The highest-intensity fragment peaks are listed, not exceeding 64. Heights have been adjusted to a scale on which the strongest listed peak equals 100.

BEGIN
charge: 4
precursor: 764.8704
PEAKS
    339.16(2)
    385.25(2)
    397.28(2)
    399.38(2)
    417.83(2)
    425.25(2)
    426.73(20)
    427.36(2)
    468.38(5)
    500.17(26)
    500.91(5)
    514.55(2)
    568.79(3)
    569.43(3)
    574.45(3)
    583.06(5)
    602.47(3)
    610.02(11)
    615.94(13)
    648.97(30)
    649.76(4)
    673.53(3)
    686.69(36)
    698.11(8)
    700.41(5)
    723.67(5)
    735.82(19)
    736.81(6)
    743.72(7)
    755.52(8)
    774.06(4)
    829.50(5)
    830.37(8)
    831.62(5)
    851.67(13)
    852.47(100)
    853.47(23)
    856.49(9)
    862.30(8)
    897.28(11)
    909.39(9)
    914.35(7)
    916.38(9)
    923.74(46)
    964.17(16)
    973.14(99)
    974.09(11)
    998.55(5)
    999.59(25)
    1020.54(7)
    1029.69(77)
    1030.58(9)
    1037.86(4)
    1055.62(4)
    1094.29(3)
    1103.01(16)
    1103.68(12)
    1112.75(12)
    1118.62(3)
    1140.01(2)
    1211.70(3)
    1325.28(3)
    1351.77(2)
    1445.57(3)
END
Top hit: IEESDMYLHPDLDTWVIFPWTAGQGK[+8.0142]
Match confidence: 90%
PTMs: a heavy SILAC label on K26; Theoretical neutral mass: 3055.4517 Da; Mass error: +0.3 ppm; Share of listed intensity explained: 59%; Backbone bonds with an ion: 11 of 25; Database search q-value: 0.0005; Observed mass: 3055.452 Da; Order taken from the database: I1-D5, M6-H9, P10-T14, G23-K26
Identified fragments:
397.28 y4
468.38 y5
569.43 y6
755.52 y7
852.47 y8
426.73 y8²⁺
999.59 y9
1112.75 y10
1211.70 y11
574.45 b5
1118.62 b9
830.37 b14²⁺
923.74 b15²⁺
973.14 b16²⁺
1029.69 b17²⁺
1103.01 b18²⁺
964.17 b16-H2O²⁺
1020.54 b17-H2O²⁺
853.47 y8 13C

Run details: Derived from Staphylococcus aureus subsp. aureus str. Newman. Proteins were digested with trypsin. MS2 resolution: low (0.5 m/z tolerance).